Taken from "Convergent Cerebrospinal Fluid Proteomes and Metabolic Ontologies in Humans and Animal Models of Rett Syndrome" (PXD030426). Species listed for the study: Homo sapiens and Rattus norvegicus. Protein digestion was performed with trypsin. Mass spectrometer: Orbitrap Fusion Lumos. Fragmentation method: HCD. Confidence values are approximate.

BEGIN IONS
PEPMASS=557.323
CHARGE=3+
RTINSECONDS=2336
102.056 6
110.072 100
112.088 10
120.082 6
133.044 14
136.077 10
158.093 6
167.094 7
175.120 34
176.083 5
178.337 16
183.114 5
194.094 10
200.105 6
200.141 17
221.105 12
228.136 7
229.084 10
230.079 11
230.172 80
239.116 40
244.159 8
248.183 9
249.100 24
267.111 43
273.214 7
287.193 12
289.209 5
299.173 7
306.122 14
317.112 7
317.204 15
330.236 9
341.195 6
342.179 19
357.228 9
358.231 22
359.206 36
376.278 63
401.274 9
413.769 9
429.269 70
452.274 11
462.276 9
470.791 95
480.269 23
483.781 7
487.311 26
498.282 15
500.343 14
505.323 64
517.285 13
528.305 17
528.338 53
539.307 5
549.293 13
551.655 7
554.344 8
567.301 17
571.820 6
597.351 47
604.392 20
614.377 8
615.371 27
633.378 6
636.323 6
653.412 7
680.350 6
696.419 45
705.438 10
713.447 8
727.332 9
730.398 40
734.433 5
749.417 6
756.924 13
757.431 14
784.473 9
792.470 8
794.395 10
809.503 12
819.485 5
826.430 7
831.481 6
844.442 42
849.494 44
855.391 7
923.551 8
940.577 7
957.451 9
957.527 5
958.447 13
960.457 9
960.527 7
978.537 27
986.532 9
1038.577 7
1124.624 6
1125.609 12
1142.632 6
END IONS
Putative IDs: {"[TMT6plex]-GAAVSN[Deamidated]NIVVRPSR": "99%"}
Neutral mass: 1668.947 Da
Fragment ions: Imm-R-NH3 (112.088), y1-NH3+ (158.093), y1+ (175.120), internal NI-CO (200.141), internal NI (228.136), internal N[Deamidated]N (230.079), tag ion (230.172), b1+ (287.193), internal SN[Deamidated]N (317.112), a2+ (330.236), y3-H2O+ (341.195), y3-NH3+ (342.179), y6++ (357.228), b2+ (358.231), y3+ (359.206), a3+ (401.274), y7++ (413.769), b3+ (429.269), y8-NH3++ (462.276), y8++ (470.791), y4-NH3+ (498.282), a4+ (500.343), y9++ (528.305), b4+ (528.338), precursor-NH3+++ (551.655), y10++ (571.820), y5+ (614.377), b5+ (615.371), y6-NH3+ (696.419), y6+ (713.447), b6+ (730.398), y7-NH3+ (809.503), b7-H2O+ (826.430), b7+ (844.442), y8-NH3+ (923.551), y8+ (940.577), b8+ (957.527), b9-H2O+ (1038.577), y10-H2O+ (1124.624), y10-NH3+ (1125.609), y10+ (1142.632)